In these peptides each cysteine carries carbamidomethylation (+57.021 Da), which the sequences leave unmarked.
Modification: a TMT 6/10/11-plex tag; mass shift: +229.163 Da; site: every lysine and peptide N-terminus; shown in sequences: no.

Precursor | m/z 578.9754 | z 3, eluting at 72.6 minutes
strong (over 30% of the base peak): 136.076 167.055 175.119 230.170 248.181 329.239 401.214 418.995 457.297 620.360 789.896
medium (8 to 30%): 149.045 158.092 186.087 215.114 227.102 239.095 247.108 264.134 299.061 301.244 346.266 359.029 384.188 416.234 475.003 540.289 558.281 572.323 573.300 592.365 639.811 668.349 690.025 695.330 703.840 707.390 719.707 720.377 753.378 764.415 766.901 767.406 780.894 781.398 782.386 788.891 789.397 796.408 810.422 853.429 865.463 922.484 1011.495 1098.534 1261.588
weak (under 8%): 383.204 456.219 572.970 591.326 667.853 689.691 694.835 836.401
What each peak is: [(175.119, "y1"), (401.214, "y3"), (558.281, "y10++"), (639.811, "y11++"), (703.840, "y12++"), (329.239, "b1"), (457.297, "b2"), (620.360, "b3"), (707.390, "b4"), (764.415, "b5"), (865.463, "b6"), (922.484, "b7"), (667.853, "b10++"), (780.894, "b12++"), (158.092, "y1-NH3"), (383.204, "y3-H2O"), (384.188, "y3-NH3"), (540.289, "y4-NH3"), (668.349, "y5-NH3"), (796.408, "y6-NH3"), (853.429, "y7-NH3"), (1011.495, "y9-NH3"), (1098.534, "y10-NH3"), (1261.588, "y11-NH3"), (694.835, "y12-H2O++"), (695.330, "y12-NH3++"), (301.244, "a1"), (592.365, "a3"), (572.970, "precursor-H2O+++"), (573.300, "precursor-NH3+++"), (186.087, "GQ internal"), (227.102, "PE internal"), (136.076, "Imm-Y"), (230.170, "whole tag"), (781.398, "b12++ isotope")]
Plausible peptides:
- VQYSGTGQQRPER (very strong, 99%)
Mods: only the fixed ones
Formula: C70[13C]4H120N23[15N]O24
Calculated mass: 1733.9012 Da
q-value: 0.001
Protein: Collagen alpha-1(VI) chain (COL6A1, P12109)
Taxon: Homo sapiens
Peptide ends: one end was not made by the enzyme

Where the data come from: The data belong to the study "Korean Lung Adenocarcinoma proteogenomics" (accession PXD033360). Taxon: Homo sapiens. Recorded for this sample: material: lung tissue; clinical group: never-smoker lung adenocarcinoma without EGFR or ALK alteration; extract: tryptic peptides, high-pH reversed-phase fraction, global proteome; fraction: 10. Digestion of the proteins employed trypsin. Instrument = Q Exactive; fragmentation = HCD.